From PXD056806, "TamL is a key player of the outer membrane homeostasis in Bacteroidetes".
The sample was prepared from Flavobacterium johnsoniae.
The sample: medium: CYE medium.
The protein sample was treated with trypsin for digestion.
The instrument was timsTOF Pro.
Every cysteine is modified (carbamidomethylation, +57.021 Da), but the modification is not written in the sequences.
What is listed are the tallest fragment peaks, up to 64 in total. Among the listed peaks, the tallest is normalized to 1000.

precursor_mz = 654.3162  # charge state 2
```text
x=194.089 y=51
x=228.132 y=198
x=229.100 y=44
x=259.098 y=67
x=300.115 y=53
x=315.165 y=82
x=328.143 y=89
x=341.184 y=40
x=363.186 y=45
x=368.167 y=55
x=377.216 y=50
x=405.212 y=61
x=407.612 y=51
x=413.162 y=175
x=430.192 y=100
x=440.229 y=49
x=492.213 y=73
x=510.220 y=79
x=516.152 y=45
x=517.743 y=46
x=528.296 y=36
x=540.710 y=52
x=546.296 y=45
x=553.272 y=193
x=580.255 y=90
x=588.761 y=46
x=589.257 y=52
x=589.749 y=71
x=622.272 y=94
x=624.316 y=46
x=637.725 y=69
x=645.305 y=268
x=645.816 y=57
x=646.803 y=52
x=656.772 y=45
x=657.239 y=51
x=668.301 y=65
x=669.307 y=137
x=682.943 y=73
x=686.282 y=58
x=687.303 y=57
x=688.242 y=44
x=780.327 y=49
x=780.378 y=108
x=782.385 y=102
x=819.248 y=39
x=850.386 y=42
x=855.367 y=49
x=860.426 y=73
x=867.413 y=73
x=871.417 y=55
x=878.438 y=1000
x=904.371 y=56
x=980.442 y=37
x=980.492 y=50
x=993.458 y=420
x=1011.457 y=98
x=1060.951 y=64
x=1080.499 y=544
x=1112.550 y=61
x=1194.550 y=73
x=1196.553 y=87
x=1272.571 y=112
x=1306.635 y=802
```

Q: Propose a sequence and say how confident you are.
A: {"INSDPLDNYTR": "confident, 99%"}

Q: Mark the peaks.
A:
228.132 → b2
315.165 → b3
413.162 → b4-NH3
430.192 → b4
510.220 → b5-NH3
553.272 → y4
588.761 → y10-H2O^2
589.257 → y10-NH3^2
645.305 → precursor-H2O^2
668.301 → y5
860.426 → y7-H2O
878.438 → y7
993.458 → y8
1080.499 → y9
1194.550 → y10